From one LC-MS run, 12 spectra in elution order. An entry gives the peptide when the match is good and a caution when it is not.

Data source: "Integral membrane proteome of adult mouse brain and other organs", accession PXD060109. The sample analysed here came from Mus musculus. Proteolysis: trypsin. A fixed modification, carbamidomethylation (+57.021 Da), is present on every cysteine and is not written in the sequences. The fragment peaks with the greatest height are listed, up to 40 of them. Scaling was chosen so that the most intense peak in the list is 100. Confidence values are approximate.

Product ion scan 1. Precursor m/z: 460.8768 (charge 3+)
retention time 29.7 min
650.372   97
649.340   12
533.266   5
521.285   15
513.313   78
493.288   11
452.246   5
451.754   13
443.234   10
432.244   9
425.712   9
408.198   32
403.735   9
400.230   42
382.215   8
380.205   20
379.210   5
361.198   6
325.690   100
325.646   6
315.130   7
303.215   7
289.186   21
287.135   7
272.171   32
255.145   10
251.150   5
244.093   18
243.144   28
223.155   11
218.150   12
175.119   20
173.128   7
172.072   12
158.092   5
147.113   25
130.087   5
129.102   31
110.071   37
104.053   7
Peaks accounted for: none
Hits: none found

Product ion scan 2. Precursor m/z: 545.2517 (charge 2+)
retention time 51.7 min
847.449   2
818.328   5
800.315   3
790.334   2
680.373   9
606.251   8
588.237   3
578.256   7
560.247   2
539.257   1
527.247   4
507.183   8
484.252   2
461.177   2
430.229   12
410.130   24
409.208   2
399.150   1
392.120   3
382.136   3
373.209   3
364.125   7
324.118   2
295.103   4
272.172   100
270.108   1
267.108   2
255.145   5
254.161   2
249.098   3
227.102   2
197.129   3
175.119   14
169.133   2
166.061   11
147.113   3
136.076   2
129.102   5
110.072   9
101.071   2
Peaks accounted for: none
Hits: unknown

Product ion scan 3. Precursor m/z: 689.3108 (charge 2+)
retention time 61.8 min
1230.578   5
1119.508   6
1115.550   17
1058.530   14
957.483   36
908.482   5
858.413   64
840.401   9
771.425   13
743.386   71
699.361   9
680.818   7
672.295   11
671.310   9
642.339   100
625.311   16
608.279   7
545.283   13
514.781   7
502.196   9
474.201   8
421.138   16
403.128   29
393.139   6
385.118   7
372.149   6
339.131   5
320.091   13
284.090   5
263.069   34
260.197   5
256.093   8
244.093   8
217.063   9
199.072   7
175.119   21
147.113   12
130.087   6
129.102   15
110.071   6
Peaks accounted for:
- y1, 175.119
- y4, 545.283
- y5, 642.339
- y6, 743.386
- y7, 858.413
- y8, 957.483
- y9, 1058.530
- y10, 1115.550
- y11, 1230.578
- b2, 263.069
- b3, 320.091
- b4, 421.138
- y5-NH3, 625.311
- y7-H2O, 840.401
- b2-CH4SO, 199.072
- b3-CH4SO, 256.093
- b4-H2O, 403.128
- b5-H2O, 502.196
Hits:
1. M[Oxidation]DGTVDTPPCLR, 0.99

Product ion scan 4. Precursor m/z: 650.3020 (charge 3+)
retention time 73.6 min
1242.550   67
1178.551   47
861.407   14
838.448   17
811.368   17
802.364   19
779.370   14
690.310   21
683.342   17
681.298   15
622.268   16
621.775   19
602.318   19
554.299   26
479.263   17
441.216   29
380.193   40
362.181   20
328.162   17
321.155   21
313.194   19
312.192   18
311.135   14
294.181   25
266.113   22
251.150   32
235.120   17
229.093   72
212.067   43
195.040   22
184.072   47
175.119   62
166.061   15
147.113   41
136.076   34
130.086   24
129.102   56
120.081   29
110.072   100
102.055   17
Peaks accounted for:
- y1, 147.113
- y2, 294.181
- y3, 441.216
- y4, 554.299
- y5, 683.342
- y10, 1242.550
- y10²⁺, 621.775
- y11²⁺, 690.310
- y13²⁺, 811.368
- b2, 229.093
- b3, 328.162
- y1-H2O, 129.102
- y1-NH3, 130.086
- y6-CH4SO, 779.370
- y10-CH4SO, 1178.551
- y11-H2O²⁺, 681.298
- y13-H2O²⁺, 802.364
- b2-NH3, 212.067
- b3-NH3, 311.135
- HP internal, 235.120
- IH internal, 251.150
- EIH-H2O internal, 362.181
- EIH internal, 380.193
- VEIH internal, 479.263
- E immonium, 102.055
- H immonium, 110.072
- F immonium, 120.081
Hits:
1. NNVEIHPTSNCEIM[Oxidation]FK, 0.99

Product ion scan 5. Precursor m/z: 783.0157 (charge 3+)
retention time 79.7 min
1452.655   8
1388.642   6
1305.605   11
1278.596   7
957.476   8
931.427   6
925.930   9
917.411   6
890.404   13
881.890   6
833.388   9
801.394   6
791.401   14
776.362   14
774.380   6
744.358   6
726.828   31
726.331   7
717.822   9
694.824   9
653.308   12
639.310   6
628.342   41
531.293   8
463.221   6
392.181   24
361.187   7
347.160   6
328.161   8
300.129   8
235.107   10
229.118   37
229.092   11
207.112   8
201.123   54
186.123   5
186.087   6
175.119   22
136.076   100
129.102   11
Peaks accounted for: none
Hits: unidentified

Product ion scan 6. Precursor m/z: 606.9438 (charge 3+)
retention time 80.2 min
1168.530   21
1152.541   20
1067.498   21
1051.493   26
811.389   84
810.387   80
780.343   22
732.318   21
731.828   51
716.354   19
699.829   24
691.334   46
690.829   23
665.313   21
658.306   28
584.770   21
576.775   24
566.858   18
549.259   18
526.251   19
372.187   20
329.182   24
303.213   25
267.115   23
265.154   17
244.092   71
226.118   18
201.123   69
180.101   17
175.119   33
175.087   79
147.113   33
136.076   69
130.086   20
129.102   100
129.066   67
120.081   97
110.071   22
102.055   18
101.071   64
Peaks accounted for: none
Hits: unassigned

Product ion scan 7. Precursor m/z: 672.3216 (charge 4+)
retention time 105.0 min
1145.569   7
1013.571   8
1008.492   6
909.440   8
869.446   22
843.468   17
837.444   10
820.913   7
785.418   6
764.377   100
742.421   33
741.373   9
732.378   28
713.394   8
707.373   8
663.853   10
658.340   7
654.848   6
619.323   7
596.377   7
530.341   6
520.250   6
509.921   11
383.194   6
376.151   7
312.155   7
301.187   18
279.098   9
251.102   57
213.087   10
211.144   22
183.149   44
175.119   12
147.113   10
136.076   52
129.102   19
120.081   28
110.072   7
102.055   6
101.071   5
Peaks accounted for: none
Hits: none found

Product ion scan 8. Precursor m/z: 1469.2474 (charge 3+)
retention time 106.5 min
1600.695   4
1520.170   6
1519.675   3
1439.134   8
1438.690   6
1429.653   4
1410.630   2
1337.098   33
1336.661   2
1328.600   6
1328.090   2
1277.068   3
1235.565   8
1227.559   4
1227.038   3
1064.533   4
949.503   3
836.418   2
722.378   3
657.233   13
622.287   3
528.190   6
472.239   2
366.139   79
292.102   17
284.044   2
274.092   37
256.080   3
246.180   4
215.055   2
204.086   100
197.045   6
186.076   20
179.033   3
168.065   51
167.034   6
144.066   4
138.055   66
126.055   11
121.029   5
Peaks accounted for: none
Hits: not identified

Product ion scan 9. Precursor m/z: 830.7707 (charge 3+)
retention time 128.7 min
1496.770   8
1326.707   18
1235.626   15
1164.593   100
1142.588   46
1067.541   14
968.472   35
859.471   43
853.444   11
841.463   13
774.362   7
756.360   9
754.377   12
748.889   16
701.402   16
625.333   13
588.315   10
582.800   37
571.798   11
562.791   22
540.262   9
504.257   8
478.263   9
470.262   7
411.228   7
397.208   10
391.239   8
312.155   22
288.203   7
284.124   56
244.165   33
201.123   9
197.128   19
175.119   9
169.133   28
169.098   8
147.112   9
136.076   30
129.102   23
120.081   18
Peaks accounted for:
- y1, 147.112
- y2, 244.165
- y4, 478.263
- y5, 625.333
- y6, 754.377
- y7, 853.444
- y8, 968.472
- y9, 1067.541
- y10, 1164.593
- y10²⁺, 582.800
- y11, 1235.626
- b6, 588.315
- b7, 701.402
- b9, 859.471
- b12, 1142.588
- b12²⁺, 571.798
- b14, 1326.707
- y1-H2O, 129.102
- b9-H2O, 841.463
- b12-H2O²⁺, 562.791
- PA internal, 169.098
- PV-CO internal, 169.133
- PV internal, 197.128
- VT internal, 201.123
- PAD internal, 284.124
- PVD internal, 312.155
- PADL internal, 397.208
- PVDVE internal, 540.262
- F immonium, 120.081
Hits:
1. KMVTGALGTPADLAPVDVEFSFPK, 0.99

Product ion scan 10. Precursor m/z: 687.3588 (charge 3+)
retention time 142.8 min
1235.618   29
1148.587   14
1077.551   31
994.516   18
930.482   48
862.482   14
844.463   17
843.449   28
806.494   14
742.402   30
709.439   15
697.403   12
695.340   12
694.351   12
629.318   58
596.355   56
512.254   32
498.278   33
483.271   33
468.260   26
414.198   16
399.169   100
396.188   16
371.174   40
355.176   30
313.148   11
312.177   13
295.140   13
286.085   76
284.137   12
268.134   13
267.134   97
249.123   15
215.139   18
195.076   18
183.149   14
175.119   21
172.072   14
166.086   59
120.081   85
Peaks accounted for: none
Hits: unknown

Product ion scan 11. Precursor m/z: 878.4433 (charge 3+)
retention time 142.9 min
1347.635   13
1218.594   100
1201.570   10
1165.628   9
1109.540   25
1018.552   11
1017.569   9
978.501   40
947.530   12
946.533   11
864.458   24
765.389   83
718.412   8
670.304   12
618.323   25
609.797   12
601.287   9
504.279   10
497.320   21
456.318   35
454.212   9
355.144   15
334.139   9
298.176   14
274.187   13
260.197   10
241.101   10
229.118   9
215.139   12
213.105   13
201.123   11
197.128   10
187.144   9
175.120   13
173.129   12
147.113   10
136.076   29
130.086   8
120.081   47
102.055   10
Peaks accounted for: none
Hits: no peptide assigned

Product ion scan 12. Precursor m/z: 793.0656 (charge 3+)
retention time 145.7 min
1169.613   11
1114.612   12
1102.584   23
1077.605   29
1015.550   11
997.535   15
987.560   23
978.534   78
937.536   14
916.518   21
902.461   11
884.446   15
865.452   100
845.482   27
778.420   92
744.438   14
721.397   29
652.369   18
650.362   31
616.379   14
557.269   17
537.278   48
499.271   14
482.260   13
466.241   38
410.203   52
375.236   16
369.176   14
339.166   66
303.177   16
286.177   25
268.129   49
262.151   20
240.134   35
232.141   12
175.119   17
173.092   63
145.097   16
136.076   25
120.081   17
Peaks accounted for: none
Hits: unknown
Seems to contain ions of: TALPAAELGLYSLVLSGALAYAGR, charge 3, m/z 793.11; its peaks: b2 173.092, y1 175.119, y2 232.141, b3 286.177, y3 303.177, y4 466.241, y5 537.278, y6 650.362, y7 721.397, y8 778.420, y9 865.452, b10 937.536, y10 978.534, y11 1077.605